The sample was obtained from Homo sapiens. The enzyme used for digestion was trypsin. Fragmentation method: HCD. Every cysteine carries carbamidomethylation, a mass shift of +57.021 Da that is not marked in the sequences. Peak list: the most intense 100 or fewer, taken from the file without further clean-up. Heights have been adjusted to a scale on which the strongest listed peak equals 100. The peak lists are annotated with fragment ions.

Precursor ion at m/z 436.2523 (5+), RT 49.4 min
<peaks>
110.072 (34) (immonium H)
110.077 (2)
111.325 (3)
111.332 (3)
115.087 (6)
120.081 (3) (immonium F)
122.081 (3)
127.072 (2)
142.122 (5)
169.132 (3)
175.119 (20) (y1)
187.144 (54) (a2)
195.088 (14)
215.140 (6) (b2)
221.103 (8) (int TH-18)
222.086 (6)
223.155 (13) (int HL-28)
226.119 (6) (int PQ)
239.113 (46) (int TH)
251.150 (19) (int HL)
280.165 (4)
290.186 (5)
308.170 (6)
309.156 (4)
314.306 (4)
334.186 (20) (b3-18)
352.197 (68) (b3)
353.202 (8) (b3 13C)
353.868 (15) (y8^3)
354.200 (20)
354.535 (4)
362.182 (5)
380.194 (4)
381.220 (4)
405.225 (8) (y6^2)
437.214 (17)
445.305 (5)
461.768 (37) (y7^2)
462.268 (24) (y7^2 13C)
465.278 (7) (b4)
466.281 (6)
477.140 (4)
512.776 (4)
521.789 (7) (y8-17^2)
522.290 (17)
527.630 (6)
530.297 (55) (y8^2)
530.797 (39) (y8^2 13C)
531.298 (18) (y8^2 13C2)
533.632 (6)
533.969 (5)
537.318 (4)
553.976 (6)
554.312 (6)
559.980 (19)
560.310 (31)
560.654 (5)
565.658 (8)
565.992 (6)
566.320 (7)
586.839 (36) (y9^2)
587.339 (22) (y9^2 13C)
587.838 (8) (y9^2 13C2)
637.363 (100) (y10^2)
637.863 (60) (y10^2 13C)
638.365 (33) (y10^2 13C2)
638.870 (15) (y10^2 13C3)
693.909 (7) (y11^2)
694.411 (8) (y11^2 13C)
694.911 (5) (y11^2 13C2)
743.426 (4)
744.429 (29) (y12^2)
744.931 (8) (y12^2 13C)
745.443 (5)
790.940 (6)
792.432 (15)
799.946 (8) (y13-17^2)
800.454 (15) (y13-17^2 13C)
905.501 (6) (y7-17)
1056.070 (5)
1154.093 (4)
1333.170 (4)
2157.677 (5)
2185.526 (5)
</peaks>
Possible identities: {"LTHLPQTLTIHLMRFSIR": "secure, 99%"}
Formula: C99H165N29O24S; Calculated monoisotopic mass: 2176.2303 Da; Intensity explained: 73%; Bonds covered: 11 of 17; Observed mass: 2176.225 Da